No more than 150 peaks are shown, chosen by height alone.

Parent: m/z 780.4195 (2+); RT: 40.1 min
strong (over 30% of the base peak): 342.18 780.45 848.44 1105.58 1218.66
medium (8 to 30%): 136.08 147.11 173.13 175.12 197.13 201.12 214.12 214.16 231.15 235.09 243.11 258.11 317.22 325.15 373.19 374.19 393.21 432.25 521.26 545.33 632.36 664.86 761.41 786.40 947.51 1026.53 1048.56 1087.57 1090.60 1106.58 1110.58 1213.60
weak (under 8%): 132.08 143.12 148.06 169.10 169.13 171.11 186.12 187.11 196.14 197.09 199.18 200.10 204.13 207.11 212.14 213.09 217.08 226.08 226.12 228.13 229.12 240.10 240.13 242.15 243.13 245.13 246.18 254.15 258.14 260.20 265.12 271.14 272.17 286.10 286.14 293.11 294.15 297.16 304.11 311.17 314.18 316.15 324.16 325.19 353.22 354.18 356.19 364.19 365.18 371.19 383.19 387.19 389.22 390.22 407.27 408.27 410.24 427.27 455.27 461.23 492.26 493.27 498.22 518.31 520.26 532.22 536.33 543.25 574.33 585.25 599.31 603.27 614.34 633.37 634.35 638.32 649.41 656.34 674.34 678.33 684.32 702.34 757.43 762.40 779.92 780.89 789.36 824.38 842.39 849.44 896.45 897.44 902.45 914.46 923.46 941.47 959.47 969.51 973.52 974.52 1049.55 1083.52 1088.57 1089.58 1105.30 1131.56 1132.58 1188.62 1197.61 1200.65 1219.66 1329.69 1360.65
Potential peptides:
#1 VNQIGSVTESIE[Methyl]AAK (0.85)
#2 other (0.15)
PTMs: methylation on E12 | Elemental formula: C66H114N18O25 | Error: +2.7 ppm | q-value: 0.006 | Measured neutral mass: 1558.824 Da
Fragment matches: y1 147.11; a2 186.12; b2-NH3 197.09; y2-NH3 201.12; b2 214.12; int IGS-H2O 240.13; int IGS 258.14; int E[Methyl]AA 286.14; a3 314.18; b3-NH3 325.15; b3 342.18; int NQI 356.19; a4 427.27; y4 432.25; b4 455.27; y5 545.33; y6 632.36; y6 M+1 633.37; y13-H2O++ 664.86; y7 761.41; y10 1048.56; y10 M+1 1049.55; y11-H2O 1087.57; y11-H2O M+1 1088.57; y11-H2O M+2 1089.58; y11 1105.58; y11 M+1 1106.58; b11-H2O 1110.58; y12-H2O 1200.65; y12 1218.66; y12 M+1 1219.66; y13-NH3 1329.69

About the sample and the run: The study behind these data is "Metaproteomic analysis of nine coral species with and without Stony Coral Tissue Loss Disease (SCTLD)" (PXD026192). Coral skeleton with tissue was lysed in 5% SDS by brushing and tip sonication, then reduced (DTT), alkylated (CAA) and trypsin-digested on micro S-traps; label-free bottom-up LC-MS/MS on an Orbitrap Fusion Lumos. The sample: organism: Pseudodiploria clivosa; material: coral nubbin (tissue with skeleton). Digestion: trypsin. Instrument for these spectra: Orbitrap Fusion Lumos.